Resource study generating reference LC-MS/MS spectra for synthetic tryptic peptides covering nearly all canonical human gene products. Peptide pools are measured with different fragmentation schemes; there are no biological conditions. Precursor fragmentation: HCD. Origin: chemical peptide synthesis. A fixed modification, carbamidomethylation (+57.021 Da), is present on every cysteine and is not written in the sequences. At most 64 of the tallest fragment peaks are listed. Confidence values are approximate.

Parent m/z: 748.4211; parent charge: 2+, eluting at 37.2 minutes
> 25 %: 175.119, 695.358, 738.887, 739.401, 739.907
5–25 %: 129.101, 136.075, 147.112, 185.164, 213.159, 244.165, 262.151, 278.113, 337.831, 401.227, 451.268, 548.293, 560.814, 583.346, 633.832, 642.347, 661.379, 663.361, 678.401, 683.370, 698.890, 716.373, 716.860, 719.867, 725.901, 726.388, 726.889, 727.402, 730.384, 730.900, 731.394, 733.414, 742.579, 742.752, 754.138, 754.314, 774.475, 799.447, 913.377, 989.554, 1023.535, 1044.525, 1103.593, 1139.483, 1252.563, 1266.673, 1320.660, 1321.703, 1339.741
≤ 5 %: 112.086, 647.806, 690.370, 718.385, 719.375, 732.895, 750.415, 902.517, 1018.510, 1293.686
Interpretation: VLYNSQLLFRSR
Posterior probability: 0.99
Molecular formula: C68H110N20O18
Calculated monoisotopic mass: 1494.8307 Da
Explained intensity: 36%
Cleavages seen: 6 of 11
Observed mass: 1494.828 Da
Residues the ladder does not order: N4-L7, L8-R10
Annotation: parent-NH3²⁺ 739.907, y1 175.119, b2 213.159, y10²⁺ 642.347, a2 185.164, y10-NH3 1266.673, immonium Y 136.075, y9-NH3 1103.593, y7-H2O²⁺ 451.268, y2 262.151, y4-NH3 548.293, y8-NH3 989.554, y10-NH3²⁺ 633.832, y11²⁺ 698.890, y3-NH3 401.227, y5 678.401, y9²⁺ 560.814, y7-NH3 902.517, y11-NH3²⁺ 690.370, immonium R-NH3 112.086